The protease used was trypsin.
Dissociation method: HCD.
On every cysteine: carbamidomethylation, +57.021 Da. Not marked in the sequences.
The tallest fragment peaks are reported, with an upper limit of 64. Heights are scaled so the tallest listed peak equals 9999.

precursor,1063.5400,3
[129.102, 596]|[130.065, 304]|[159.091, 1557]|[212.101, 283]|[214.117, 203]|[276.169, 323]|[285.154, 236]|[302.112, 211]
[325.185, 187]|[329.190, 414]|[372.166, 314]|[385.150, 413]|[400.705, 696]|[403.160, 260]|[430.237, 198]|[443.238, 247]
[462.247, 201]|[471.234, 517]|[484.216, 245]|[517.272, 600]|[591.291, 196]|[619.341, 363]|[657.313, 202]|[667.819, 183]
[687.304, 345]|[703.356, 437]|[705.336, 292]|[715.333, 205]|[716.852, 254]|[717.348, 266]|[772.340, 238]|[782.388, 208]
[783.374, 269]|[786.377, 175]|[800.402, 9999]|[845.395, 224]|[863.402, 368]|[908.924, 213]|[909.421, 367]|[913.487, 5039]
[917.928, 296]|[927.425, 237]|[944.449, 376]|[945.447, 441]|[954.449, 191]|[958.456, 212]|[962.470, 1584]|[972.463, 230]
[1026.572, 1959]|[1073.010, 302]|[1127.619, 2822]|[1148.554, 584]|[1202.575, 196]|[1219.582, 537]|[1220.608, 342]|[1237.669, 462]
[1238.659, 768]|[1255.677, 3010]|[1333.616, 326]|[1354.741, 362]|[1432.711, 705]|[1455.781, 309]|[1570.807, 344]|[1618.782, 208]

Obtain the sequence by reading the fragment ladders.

Precursor m/z = 1063.5400, charge = 3+, neutral mass = 3187.598 Da.

Reading the y ions from the C-terminus, with water plus a proton (19.018) as the start:
y? 329.190: +310.172 = a gap, left open
y? 430.237: +101.047 = T
y? 517.272: +87.035 = S
y? 703.356: +186.084 = W
y? 800.402: +97.046 = P
y? 913.487: +113.085 = L/I
y? 1026.572: +113.085 = L/I
y? 1127.619: +101.047 = T
y? 1255.677: +128.058 = Q
y? 1354.741: +99.064 = V
y? 1455.781: +101.040 = T
y? 1570.807: +115.026 = D
Going from the last y ion to the whole peptide (MH+): 1617.80 = a gap, left open

b series from the N-terminal end, starting value H+ (1.007):
b2 276.169: +275.162 = a gap that could be F + K
b3 462.247: +186.078 = W
b4 591.291: +129.044 = E
b5 705.336: +114.045 = N
b7 863.402: +158.066 = a gap that could be A + S, or G + T
b8 962.470: +99.068 = V
b9 1148.554: +186.084 = W
b10 1219.582: +71.028 = A
b11 1333.616: +114.034 = N
b13 1618.782: +285.166 = a gap that could be V + W

That gives {275.162}WEN{158.066}VWAN{285.166}DTVQTLLPWST{310.172}; these steps do not settle the rest. Read L as L or I.

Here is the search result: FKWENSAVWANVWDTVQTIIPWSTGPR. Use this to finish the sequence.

275.162 Da is FK, whose residues add up to 275.163.
158.066 Da is SA, whose residues add up to 158.069.
285.166 Da is VW, whose residues add up to 285.148.
310.172 Da is GPR, whose residues add up to 310.175.
Calculated mass 3187.588 Da; observed 3187.598 Da.

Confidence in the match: confident, 99%
Assigned peaks: 159.09 = W immonium, 214.12 = int. NV, 276.17 = b2+, 285.15 = int. ANV, 302.11 = int. WD, 329.19 = y3+, 372.17 = int. WAN, 385.15 = int. WDT-H2O, 400.71 = y7++, 403.16 = int. WDT, 430.24 = y4+, 462.25 = b3+, 471.23 = int. VWAN, 517.27 = y5+, 591.29 = b4+, 619.34 = y11-H2O++, 703.36 = y6+, 705.34 = b5+, 716.85 = b12++, 717.35 = b12++ isotope, 782.39 = y7-H2O+, 783.37 = y7-NH3+, 800.40 = y7+, 845.40 = b7-H2O+, 863.40 = b7+, 908.92 = b15-H2O++, 909.42 = b15-NH3++, 913.49 = y8+, 917.93 = b15++, 944.45 = b8-H2O+, 945.45 = b8-NH3+, 958.46 = b16-H2O++, 962.47 = b8+, 1026.57 = y9+, 1073.01 = b18-H2O++, 1127.62 = y10+, 1148.55 = b9+, 1219.58 = b10+, 1237.67 = y11-H2O+, 1238.66 = y11-NH3+, 1255.68 = y11+, 1333.62 = b11+, 1354.74 = y12+, 1432.71 = b12+, 1455.78 = y13+, 1570.81 = y14+, 1618.78 = b13+